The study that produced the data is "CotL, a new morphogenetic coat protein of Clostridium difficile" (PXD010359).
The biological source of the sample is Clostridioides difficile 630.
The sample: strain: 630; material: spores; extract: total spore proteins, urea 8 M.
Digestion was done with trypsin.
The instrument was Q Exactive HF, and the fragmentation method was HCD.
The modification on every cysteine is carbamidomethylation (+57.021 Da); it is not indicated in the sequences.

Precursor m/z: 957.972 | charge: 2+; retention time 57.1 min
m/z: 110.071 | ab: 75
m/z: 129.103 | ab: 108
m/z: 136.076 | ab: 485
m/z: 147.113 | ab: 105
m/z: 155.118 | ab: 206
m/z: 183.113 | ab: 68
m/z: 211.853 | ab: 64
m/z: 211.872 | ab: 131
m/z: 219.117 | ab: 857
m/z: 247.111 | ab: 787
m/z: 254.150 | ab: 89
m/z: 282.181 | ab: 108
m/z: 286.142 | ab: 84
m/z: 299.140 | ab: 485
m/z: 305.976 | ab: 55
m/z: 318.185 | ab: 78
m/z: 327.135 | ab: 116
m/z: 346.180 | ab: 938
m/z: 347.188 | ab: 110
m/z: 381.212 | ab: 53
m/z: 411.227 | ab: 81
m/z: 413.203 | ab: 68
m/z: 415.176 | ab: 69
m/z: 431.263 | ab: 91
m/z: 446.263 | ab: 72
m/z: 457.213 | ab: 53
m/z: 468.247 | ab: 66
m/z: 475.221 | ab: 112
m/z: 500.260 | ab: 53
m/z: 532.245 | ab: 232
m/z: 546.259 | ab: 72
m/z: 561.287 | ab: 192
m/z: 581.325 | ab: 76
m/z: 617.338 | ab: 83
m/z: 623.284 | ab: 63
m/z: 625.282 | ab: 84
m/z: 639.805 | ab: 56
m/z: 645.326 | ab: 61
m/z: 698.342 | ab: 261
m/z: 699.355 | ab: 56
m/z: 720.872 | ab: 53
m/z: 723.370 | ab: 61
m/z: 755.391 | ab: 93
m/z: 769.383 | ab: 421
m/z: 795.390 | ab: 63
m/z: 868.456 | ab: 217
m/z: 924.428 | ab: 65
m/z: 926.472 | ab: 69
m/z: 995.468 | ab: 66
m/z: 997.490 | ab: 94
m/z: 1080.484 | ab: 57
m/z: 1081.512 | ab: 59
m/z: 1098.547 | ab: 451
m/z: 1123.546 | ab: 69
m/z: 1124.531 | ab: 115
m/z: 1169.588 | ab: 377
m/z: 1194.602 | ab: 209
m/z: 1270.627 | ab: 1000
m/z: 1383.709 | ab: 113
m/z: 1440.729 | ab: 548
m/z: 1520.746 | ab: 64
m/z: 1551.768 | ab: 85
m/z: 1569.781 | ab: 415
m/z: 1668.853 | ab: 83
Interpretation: M[+15.9949]VVEGITATEVAHDVAEK
Probability correct: 90%
PTMs: oxidation on M1 | Elemental formula: C81H135N21O30S | Theoretical neutral mass: 1913.9404 Da | Share of listed intensity explained: 72% | Bond coverage: 15 of 17 | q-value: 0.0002 | Organism: Clostridioides difficile | Measured neutral mass: 1913.929 Da | Order not shown by the fragments: M1-V2, A16-E17
Fragment matches: 1270.627 is y12 | 346.180 is b3 | 219.117 is a2 | 247.111 is b2 | 1440.729 is y14 | 1098.547 is y10 | 769.383 is y7 | 1569.781 is y15 | 1169.588 is y11 | 698.342 is y6 | 532.245 is b5 | 868.456 is y8 | 561.287 is y5 | 1383.709 is y13 | 475.221 is b4 | 347.188 is y3 | 129.103 is y1-H2O | 282.181 is b3-CH4SO | 147.113 is y1 | 997.490 is y9 | 1551.768 is y15-H2O | 286.142 is internal-VEG | 1668.853 is y16 | 411.227 is b4-CH4SO | 318.185 is a3 | 581.325 is b6-CH4SO | 110.071 is H immonium | 446.263 is y4 | 183.113 is b2-CH4SO | 468.247 is b5-CH4SO | 645.326 is b6 | 1081.512 is y10-NH3 | 457.213 is b4-H2O | 720.872 is y14(2+)